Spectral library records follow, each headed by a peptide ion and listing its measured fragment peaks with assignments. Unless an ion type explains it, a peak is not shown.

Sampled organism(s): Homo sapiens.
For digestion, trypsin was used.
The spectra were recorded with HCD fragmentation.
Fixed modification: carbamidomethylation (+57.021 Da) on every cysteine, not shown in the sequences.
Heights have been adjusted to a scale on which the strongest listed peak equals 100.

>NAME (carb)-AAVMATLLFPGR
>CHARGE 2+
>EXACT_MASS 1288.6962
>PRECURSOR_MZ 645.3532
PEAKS
120.081:10% "F immonium"
143.117:5% "int AV-CO"
155.081:2% "int PG"
158.092:2% "a2"
171.112:2% "int AV"
173.092:1% "int AT"
175.118:14% "y1"
186.087:64% "b2"
187.144:2% "int TL-CO"
197.128:2% "int TL-H2O"
199.180:3% "int LL-CO"
215.139:3% "int TL"
227.175:1% "int LL"
231.116:2% "int VM"
232.141:2% "y2"
257.159:30% "a3"
285.155:100% "b3"
286.122:2% "int MAT-H2O"
302.151:3% "int AVM"
304.131:2% "int MAT"
311.182:1% "y3-H2O"
312.165:17% "y3-NH3"
329.192:44% "y3"
416.194:32% "b4"
458.249:1% "y4-H2O"
459.235:5% "y4-NH3"
476.260:72% "y4"
487.231:15% "b5"
570.266:35% "b6-H2O"
588.279:5% "b6"
589.344:44% "y5"
683.349:21% "b7-H2O"
702.424:23% "y6"
785.460:1% "y7-H2O"
803.474:47% "y7"
814.446:2% "b8"
856.503:6% "y8-H2O"
874.511:58% "y8"
987.546:8% "y9-H2O"
1005.551:64% "y9"
1104.627:6% "y10"
Conf.: 99%

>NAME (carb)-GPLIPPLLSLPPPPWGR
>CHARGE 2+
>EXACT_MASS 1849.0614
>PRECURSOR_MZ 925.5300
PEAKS
159.092:1% "W immonium"
173.128:2% "int LS-CO"
175.118:8% "y1"
183.113:2% "int LS-H2O"
183.149:8% "int PL-CO"
198.087:34% "b2"
199.180:3% "int LI-CO"
201.123:6% "int LS"
211.143:6% "int PL"
227.175:2% "int LI"
283.175:35% "a3"
308.195:3% "int IPP"
311.170:65% "b3"
324.227:2% "int PLI"
421.279:3% "int PLIP"
424.253:10% "b4"
508.311:2% "int PPLLS"
621.395:7% "int PPLLSL"
709.374:2% "y6"
713.912:46% "y13++"
789.401:4% "y7-NH3"
806.426:42% "y7"
919.501:3% "y8"
1006.538:7% "y9"
1119.629:3% "y10"
1426.813:100% "y13"
Conf.: 90%

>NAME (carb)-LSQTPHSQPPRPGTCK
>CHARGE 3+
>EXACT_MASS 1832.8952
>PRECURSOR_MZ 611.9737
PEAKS
129.103:72% "a1"
130.087:10% "y1-NH3"
133.044:4% "C(cam) immonium"
147.113:14% "y1"
157.098:34% "b1"
199.108:5% "int TP"
207.125:13% "int PH-CO"
212.104:6% "int QT-H2O"
216.099:33% "int SQ"
225.099:12% "int HS"
226.120:7% "b2-H2O"
230.114:6% "int QT"
235.120:74% "int PH"
244.130:10% "b2"
299.137:5% "int SQT-H2O"
307.145:5% "y2"
317.147:20% "int SQT"
322.153:6% "int PHS"
335.148:5% "int HSQ-H2O"
336.167:7% "int TPH"
351.215:5% "int PPR"
353.158:7% "int HSQ"
354.179:4% "b6++"
355.162:5% "b3-NH3"
372.189:4% "b3"
450.211:16% "int PHSQ"
456.741:11% "y8++"
488.250:5% "y13+++"
547.262:8% "int PHSQP"
562.268:13% "y5"
564.287:12% "y10++"
623.811:13% "y11-H2O++"
632.816:36% "y11++"
672.337:13% "y12-H2O++"
681.343:58% "y12++"
722.862:5% "y13-H2O++"
731.868:12% "y13++"
786.894:3% "y14-H2O++"
787.382:8% "y14-NH3++"
815.423:14% "y7"
830.406:6% "y15-H2O++"
839.413:16% "y15++"
894.463:5% "y8-H2O"
895.450:7% "y8-NH3"
912.475:100% "y8"
1023.513:7% "y9-NH3"
1040.536:16% "y9"
1109.560:7% "y10-H2O"
1110.546:6% "y10-NH3"
1127.566:59% "y10"
1264.622:9% "y11"
1361.675:9% "y12"
Conf.: 99%